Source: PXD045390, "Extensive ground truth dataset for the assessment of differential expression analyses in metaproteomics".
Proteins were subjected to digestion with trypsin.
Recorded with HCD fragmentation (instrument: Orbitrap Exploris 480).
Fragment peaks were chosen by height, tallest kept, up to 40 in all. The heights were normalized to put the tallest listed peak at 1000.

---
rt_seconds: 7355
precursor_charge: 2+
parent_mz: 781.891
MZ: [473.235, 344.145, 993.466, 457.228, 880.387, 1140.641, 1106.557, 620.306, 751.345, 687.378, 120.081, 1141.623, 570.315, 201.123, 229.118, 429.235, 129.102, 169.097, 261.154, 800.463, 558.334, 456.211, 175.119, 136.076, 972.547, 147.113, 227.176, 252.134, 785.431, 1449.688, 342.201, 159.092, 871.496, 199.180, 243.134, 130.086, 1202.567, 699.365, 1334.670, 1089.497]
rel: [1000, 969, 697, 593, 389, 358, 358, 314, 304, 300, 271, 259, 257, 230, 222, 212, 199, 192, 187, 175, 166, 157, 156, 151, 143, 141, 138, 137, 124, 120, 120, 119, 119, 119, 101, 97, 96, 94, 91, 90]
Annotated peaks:
- Imm-F, 120.081
- y(1)-H2O, 129.102
- y(1)-NH3, 130.086
- y(1), 147.113
- int. LL-CO, 199.180
- a(2), 201.123
- int. LL, 227.176
- b(2), 229.118
- int. LE, 243.134
- y(2), 261.154
- int. DLL, 342.201
- b(3), 344.145
- a(4), 429.235
- y(4)-NH3, 456.211
- b(4), 457.228
- y(4), 473.235
- b(5), 570.315
- y(5), 620.306
- y(6), 751.345
- y(7), 880.387
- y(8), 993.466
- y(9), 1106.557
- y(11), 1334.670
- y(12), 1449.688
Proposed peptide: IDDLLLEMFPDNK, probability 0.99
PTMs: none | Formula: C70H111N15O23S | Monoisotopic mass: 1561.7698 Da | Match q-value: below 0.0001 | Stretches of unproven order: P10-D11